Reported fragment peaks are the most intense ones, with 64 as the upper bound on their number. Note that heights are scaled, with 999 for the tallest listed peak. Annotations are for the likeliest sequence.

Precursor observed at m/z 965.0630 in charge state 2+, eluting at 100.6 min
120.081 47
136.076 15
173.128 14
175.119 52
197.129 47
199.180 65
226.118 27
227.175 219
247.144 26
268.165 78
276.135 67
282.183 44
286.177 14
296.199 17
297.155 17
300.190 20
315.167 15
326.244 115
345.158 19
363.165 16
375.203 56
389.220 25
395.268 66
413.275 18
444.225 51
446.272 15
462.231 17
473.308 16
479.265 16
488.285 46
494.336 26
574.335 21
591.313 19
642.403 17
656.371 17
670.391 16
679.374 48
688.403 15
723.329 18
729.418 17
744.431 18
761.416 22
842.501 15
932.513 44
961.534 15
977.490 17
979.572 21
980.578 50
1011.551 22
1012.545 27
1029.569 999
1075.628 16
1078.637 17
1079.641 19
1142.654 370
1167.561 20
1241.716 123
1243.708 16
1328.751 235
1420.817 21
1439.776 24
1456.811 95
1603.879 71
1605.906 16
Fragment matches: 175.119 = y1, 446.272 = y4, 574.335 = y6, 744.431 = y8, 932.513 = y10, 1029.569 = y11, 1142.654 = y12, 1241.716 = y13, 1328.751 = y14, 1456.811 = y15, 1603.879 = y16, 227.175 = b2, 326.244 = b3, 473.308 = b4, 688.403 = b6, 1011.551 = y11-H2O, 1012.545 = y11-NH3, 656.371 = y14-NH3++, 1439.776 = y15-NH3, 670.391 = b6-H2O, 980.578 = b9-NH3, 199.180 = a2, 247.144 = internal VF, 276.135 = internal FQ, 282.183 = internal SVL-H2O, 297.155 = internal QSV-H2O, 300.190 = internal SVL, 315.167 = internal QSV, 345.158 = internal FQS-H2O, 363.165 = internal FQS, 375.203 = internal VFQ, 462.231 = internal VFQS, 488.285 = internal LVFQ, 120.081 = imm F
Top hit: LLVFQSVLPSTGIGALSAR, 99%
Formula: C88H149N23O25
Calculated mass: 1928.1095 Da
Precursor mass error: +1.0 ppm
Matched intensity: 80%
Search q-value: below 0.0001
Protein match: Uncharacterized protein (LOC101253501, A0A3Q7H255)
Position in protein: 612-630
Precursor neutral mass: 1928.111 Da
Residues whose order the peaks leave open: S10-T11, G12-I13, G14-A15, L16-A18

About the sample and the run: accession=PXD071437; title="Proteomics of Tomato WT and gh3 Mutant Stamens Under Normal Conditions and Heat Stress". The sample was taken from Solanum lycopersicum. Sample conditions: strain: Micro-Tom; material: stamens from 10 mm floral buds. Enzyme: trypsin. Acquired on Q Exactive.